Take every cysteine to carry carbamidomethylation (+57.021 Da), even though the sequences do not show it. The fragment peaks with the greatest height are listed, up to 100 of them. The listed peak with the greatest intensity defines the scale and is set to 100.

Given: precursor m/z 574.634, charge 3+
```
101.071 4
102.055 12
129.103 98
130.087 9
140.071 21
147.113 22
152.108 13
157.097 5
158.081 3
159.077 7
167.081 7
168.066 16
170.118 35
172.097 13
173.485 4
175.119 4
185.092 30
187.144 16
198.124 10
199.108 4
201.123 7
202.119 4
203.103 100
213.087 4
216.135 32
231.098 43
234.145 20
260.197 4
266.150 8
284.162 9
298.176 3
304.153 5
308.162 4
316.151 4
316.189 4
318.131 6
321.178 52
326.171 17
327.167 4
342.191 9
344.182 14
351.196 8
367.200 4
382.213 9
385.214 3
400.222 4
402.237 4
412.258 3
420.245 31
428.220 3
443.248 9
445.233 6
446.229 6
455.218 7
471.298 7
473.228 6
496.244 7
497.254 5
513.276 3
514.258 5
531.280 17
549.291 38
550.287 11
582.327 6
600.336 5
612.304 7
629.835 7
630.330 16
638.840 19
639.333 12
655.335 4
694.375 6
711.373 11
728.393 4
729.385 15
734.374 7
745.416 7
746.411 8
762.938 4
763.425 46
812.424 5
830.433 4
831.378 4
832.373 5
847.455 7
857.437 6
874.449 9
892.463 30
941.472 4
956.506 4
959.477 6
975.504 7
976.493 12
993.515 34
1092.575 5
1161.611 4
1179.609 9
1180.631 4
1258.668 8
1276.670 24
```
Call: TESKPSVTEK(+86.04)EVSSK
Match probability: 0.90
Modified residues: hydroxyisobutyrylation on K10; Calculated mass: 1720.8731 Da; Share of listed intensity explained: 76%; Organism: Mus musculus; Residues the ladder does not order: T1-E2
Identified fragments: 203.103 a2, 129.103 y1-18, 321.178 y3, 763.425 y6, 231.098 b2, 549.291 y5, 993.515 y8, 216.135 y2-18, 420.245 y4, 892.463 y7, 185.092 int(PS), 1276.670 y11, 147.113 y1, 234.145 y2, 638.840 y11^2+, 531.280 y5-18, 326.171 int(EK(+86.04)-18), 630.330 y11-17^2+, 729.385 b7, 344.182 int(EK(+86.04)), 976.493 y8-17, 102.055 immonium E, 711.373 b7-18, 874.449 y7-18, 130.087 y1-17, 382.213 y6^2+, 1179.609 y10, 284.162 int(PSV), 746.411 y13^2+, 266.150 int(PSV-18), 1258.668 y11-18, 455.218 int(EK(+86.04)E-18), 167.081 int(PS-18), 975.504 y8-18, 629.835 y11-18^2+, 745.416 y6-18, 201.123 int(VT), 612.304 b6-18, 694.375 y12-17^2+, 959.477 b9, 445.233 int(TEK(+86.04)), 473.228 int(EK(+86.04)E), 446.229 b4, 318.131 b3, 157.097 int(PS-28), 812.424 b8-18, 1092.575 y9, 304.153 y3-17, 497.254 y8^2+, 1161.611 y10-18, 941.472 b9-18, 316.151 int(EVS), 400.222 int(SKPS), 830.433 b8, 316.189 int(EK(+86.04)-28), 213.087 b2-18, 402.237 y4-18, 412.258 int(KPSV), 428.220 b4-18

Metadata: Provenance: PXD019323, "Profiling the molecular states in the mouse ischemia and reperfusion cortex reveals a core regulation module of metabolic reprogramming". Sample from Mus musculus. Brain tissue lysed in 8 M urea, reduced, alkylated, trypsin digested; lactylpeptides enriched with pan anti-lactyllysine antibody beads; nanoLC (EASY-nLC 1000, 15 cm C18) on Q Exactive Plus, DDA top 12. The digesting enzyme was trypsin. Which instrument and fragmentation? Q Exactive Plus and HCD.